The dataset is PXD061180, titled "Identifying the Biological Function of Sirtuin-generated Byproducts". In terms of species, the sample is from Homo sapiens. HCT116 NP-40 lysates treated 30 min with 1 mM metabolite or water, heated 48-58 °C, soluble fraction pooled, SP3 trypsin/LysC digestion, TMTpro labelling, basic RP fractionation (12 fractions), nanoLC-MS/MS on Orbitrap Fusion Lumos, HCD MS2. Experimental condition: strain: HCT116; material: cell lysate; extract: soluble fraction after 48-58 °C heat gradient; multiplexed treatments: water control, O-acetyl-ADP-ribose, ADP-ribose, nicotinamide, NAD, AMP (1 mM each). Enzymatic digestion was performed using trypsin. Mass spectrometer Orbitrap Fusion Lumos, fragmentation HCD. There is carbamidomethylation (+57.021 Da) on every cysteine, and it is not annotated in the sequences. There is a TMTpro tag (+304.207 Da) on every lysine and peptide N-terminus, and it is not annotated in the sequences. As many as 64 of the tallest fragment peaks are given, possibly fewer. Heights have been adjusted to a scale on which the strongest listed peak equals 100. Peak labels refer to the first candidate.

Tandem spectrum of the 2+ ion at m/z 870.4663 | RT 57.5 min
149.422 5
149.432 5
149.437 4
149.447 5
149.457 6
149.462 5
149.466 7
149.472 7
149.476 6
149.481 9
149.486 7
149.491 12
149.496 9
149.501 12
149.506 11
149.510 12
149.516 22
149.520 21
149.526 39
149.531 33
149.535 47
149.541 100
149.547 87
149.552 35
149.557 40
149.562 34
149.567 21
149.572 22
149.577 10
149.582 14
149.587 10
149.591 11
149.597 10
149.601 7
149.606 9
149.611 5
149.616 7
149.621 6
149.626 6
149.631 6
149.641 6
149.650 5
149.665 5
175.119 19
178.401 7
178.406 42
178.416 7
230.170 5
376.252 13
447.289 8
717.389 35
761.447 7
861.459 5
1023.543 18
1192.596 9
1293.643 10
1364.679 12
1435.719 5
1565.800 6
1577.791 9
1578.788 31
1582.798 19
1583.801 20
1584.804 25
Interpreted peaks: 717.389: y6 | 175.119: y1 | 1023.543: b8 | 376.252: b1 | 1364.679: y13 | 1293.643: y12 | 1192.596: y11 | 447.289: b2 | 761.447: b6 | 1565.800: b13 | 861.459: precursor-H2O 2+
Candidates, best first:
1. AATGGVFDISNLDR (85%)
PTMs: only the fixed ones; Monoisotopic mass: 1738.9175 Da; Bonds covered: 6 of 13; Source protein: Creatine kinase U-type, mitochondrial (CKMT1A, P12532); Protein's organism: Homo sapiens; Cleavage: one end was not made by the enzyme; Stretches of unproven order: G4-V6, F7-D8, I9-D13